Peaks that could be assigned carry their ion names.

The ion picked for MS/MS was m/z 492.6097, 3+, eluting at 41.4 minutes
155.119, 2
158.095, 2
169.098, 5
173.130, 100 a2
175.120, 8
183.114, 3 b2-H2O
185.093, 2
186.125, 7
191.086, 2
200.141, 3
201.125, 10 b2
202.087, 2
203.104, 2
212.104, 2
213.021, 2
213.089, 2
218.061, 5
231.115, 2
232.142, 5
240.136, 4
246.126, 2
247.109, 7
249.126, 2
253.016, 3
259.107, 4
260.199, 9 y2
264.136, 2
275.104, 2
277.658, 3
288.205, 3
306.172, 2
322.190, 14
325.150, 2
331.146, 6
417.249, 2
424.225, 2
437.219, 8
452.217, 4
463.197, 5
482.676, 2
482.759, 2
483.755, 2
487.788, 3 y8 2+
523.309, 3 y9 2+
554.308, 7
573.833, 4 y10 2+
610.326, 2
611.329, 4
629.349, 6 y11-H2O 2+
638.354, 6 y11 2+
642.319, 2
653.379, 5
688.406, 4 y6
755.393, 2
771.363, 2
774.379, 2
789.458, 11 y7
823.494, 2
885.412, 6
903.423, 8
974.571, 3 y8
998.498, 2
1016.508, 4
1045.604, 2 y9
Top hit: SIETAK[Carbamidomethyl]TSNNIIK (strong, 90%)
Modifications: carbamidomethylation on K6
Elemental formula: C62H110N18O23
Explained intensity: 47%
Observed mass: 1474.807 Da

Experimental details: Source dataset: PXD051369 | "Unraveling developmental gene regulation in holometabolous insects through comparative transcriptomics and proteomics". Organism: Bombyx mori. Experimental condition: material: whole animal; time: egg, freshly laid (white); stage: egg. Digestion protease: trypsin. How were the spectra acquired? On Orbitrap Exploris 480, using HCD.